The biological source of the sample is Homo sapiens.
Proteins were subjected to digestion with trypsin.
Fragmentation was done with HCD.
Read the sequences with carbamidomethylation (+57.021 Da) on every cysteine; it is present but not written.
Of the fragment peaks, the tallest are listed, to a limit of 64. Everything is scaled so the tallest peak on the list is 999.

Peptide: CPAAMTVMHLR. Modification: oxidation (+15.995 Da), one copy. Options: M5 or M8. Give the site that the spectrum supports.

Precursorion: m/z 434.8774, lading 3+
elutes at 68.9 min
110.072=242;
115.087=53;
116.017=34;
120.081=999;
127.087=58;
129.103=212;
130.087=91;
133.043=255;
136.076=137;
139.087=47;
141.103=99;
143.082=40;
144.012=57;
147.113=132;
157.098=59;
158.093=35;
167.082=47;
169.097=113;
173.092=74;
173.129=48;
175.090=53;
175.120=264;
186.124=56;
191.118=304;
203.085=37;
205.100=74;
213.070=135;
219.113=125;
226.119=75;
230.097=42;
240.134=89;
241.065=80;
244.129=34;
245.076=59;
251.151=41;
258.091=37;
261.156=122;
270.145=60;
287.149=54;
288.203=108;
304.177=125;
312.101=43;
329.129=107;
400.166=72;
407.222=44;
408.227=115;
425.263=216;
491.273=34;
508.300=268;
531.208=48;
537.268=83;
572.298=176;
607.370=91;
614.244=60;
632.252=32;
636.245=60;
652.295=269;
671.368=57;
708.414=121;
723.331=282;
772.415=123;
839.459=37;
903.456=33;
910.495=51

There is a fit between y4+ at 572.298, y5+ at 671.368 and y6+ at 772.415 and M8, and none between y4+ at 572.298, y5+ at 671.368 and y6+ at 772.415 and M5. The site of modification is M8; the peptide is CPAAMTVM[Oxidation]HLR.

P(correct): 99%
Peak identities:
  110.072 H immonium
  133.043 a1+
  158.093 y1-NH3+
  175.120 y1+
  230.097 a2+
  240.134 internal-PAA
  258.091 b2+
  288.203 y2+
  329.129 b3+
  400.166 b4+
  425.263 y3+
  508.300 y4-CH4SO+
  531.208 b5+
  572.298 y4+
  607.370 y5-CH4SO+
  614.244 b6-H2O+
  632.252 b6+
  671.368 y5+
  708.414 y6-CH4SO+
  772.415 y6+
  839.459 y7-CH4SO+
  903.456 y7+
  910.495 y8-CH4SO+